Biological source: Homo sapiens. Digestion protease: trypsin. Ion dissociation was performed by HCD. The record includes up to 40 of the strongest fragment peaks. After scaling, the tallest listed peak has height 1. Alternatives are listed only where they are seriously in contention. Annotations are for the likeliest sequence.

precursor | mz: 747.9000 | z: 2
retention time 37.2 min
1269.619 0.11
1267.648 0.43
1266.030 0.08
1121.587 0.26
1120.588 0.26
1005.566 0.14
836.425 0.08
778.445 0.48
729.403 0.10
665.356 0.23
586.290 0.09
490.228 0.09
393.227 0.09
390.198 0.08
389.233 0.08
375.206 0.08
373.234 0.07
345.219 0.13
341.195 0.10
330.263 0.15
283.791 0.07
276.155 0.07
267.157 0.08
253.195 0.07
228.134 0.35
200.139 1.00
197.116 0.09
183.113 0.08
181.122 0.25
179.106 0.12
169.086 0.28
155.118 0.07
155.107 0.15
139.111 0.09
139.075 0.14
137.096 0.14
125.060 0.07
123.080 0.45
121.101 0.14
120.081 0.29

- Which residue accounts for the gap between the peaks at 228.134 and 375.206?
  The two peaks differ by 147.072; this matches phenylalanine (F), residue mass 147.068.

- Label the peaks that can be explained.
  [(276.155, "y2"), (389.233, "y3"), (665.356, "y5"), (778.445, "y6"), (1005.566, "y8"), (1120.588, "y9"), (1267.648, "y10"), (228.134, "b2"), (375.206, "b3"), (490.228, "b4"), (200.139, "a2"), (120.081, "immonium F"), (1121.587, "y9 13C")]

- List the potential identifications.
  NLFDNLIEFLQ(+0.98)K
Estimated confidence: 99%

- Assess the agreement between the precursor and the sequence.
  m/z calculated: 747.8956. Resulting error: +5.9 ppm.